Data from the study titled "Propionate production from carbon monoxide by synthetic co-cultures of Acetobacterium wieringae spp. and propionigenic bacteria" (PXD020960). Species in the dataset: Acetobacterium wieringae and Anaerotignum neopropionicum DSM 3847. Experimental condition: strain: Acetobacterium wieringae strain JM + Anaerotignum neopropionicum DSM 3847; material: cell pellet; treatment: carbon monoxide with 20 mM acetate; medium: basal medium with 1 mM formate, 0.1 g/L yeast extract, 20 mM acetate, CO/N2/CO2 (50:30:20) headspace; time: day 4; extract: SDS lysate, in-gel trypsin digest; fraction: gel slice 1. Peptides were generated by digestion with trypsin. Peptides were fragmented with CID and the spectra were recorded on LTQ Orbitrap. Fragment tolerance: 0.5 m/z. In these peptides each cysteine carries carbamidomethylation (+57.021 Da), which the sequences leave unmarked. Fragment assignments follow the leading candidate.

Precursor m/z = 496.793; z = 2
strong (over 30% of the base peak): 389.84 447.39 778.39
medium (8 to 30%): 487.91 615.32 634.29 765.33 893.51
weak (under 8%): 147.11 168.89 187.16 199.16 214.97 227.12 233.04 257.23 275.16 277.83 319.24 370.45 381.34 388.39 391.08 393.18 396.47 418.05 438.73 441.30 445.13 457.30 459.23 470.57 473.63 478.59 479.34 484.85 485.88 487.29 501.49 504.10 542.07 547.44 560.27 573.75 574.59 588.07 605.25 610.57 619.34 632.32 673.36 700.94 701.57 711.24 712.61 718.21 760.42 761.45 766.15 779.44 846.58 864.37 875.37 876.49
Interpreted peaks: 147.11 (y1) | 275.16 (y2) | 388.39 (y3) | 615.32 (y5) | 778.39 (y6) | 389.84 (y6++) | 893.51 (y7) | 447.39 (y7++) | 214.97 (b2) | 605.25 (b5) | 846.58 (b7) | 760.42 (y6-H2O) | 761.45 (y6-NH3) | 875.37 (y7-H2O) | 187.16 (a2) | 487.91 (prec-H2O++) | 779.44 (y6 M+1)
Potential peptides: {"VDYNLLKK": "99%"}
Elemental formula: C46H77N11O13 | Monoisotopic mass: 991.5702 Da | Bonds covered: 6 of 7 | Residues the ladder does not order: N4-L5